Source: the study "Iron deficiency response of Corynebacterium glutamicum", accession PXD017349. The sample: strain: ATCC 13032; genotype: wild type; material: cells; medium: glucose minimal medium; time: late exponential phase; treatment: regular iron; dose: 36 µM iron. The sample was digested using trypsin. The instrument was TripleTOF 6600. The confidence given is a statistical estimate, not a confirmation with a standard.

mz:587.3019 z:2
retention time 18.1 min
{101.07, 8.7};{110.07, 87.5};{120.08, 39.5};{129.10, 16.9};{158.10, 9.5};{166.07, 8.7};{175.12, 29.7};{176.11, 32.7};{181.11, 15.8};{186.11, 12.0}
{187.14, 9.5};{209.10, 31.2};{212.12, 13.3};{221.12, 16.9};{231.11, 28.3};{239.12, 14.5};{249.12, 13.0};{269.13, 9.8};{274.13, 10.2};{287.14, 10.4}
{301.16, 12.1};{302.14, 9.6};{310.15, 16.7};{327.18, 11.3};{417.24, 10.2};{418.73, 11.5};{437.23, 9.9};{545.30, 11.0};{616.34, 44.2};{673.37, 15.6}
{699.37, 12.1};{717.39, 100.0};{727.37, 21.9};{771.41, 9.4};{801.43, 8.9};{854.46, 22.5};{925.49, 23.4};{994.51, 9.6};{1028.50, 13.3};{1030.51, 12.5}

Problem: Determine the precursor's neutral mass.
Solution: Neutral mass = 2 × (m/z − 1.00728) = 1172.589 Da.

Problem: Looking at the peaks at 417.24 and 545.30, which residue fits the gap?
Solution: It works out to 128.06, which fits glutamine (Q) (residue mass 128.06).

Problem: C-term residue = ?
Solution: R, that is, arginine.

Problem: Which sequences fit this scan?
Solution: FTAHTAQIER (near certain)

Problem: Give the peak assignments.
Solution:
110.07 → immonium H
120.08 → immonium F
175.12 → y1
209.10 → internal AH
221.12 → a2
231.11 → b2-H2O
249.12 → b2
302.14 → b3-H2O
310.15 → internal TAH
417.24 → y3
545.30 → y4
616.34 → y5
699.37 → y6-H2O
717.39 → y6
854.46 → y7
925.49 → y8

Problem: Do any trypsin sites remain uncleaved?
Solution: No.

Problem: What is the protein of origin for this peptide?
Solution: Small ribosomal subunit protein bS1 (Cgl1359, Q8NQR5), residues 423 to 432.

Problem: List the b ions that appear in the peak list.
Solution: b2.